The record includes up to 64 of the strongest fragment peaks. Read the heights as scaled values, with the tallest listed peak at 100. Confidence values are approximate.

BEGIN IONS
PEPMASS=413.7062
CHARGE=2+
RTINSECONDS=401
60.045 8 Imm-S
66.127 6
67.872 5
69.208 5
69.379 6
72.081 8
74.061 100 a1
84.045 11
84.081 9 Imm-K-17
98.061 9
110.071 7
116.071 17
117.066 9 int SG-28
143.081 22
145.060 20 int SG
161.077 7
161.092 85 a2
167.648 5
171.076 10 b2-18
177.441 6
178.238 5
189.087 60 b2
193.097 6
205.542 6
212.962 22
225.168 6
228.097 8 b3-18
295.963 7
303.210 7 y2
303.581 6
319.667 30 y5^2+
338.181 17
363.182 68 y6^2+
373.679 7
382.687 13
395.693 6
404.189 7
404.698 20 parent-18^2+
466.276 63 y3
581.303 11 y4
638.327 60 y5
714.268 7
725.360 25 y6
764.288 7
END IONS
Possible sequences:
#1 TSGDYRK [0.95]
Chemical formula: C34H55N11O13; Calculated mass: 825.3981 Da; Intensity explained: 71%; Backbone bonds with an ion: 5 of 6; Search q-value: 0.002; Precursor neutral mass: 825.398 Da; Peptide ends: one end was not made by the enzyme

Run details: Source organism: Bos taurus. Sample conditions: strain: German Holstein; material: kidney cortex and medulla; medium: total mixed ration, 15% crude protein. Proteolysis: trypsin. Data acquired on Q Exactive HF.